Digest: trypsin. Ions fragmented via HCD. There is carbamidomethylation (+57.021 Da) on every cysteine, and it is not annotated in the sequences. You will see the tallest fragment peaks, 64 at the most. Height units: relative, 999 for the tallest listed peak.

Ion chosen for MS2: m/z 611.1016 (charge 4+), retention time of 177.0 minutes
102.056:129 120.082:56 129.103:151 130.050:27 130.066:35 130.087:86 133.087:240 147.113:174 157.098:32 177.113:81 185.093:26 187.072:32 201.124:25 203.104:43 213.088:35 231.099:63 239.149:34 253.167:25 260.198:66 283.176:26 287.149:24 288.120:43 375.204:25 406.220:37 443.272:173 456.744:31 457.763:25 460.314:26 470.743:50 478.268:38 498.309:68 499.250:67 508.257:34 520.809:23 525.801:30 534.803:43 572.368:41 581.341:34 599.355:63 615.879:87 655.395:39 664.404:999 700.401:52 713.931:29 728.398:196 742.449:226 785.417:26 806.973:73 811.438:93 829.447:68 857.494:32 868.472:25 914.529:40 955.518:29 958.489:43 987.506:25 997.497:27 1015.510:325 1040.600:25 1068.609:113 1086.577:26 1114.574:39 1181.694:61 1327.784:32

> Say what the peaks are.
147.113 -> y1; 260.198 -> y2; 460.314 -> y4; 572.368 -> y10^2; 615.879 -> y11^2; 1327.784 -> y12; 664.404 -> y12^2; 443.272 -> y12^3; 713.931 -> y13^2; 742.449 -> y14^2; 806.973 -> y15^2; 857.494 -> y16^2; 498.309 -> b4; 599.355 -> b5; 728.398 -> b6; 829.447 -> b7; 958.489 -> b8; 1015.510 -> b9; 508.257 -> b9^2; 1114.574 -> b10; 129.103 -> y1-H2O; 130.087 -> y1-NH3; 655.395 -> y12-H2O^2; 253.167 -> b2-NH3; 581.341 -> b5-H2O; 811.438 -> b7-H2O; 406.220 -> b7-H2O^2; 470.743 -> b8-H2O^2; 997.497 -> b9-H2O; 499.250 -> b9-H2O^2; 700.401 -> a6; 1086.577 -> a10; 157.098 -> int. GV; 185.093 -> int. PS; 187.072 -> int. EG; 201.124 -> int. IS; 203.104 -> int. TE-CO; 213.088 -> int. TE-H2O; 231.099 -> int. TE; 288.120 -> int. TEG; 102.056 -> imm E

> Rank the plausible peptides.
IRLDTETEGVPSTAIREISLLK
How sure: 0.99

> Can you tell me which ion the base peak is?
The peak at m/z 664.404 belongs to y12^2, i.e. the last 12 residues (PSTAIREISLLK), charge 2+.

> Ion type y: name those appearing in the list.
y1, y2, y4, y10, y11, y12, y13, y14, y15 and y16.

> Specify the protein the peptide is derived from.
Cyclin-dependent kinase 2 (CDK2, P24941), residues 35 to 56.

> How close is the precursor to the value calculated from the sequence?
By calculation the m/z is 611.0957, which means an error of +9.7 ppm.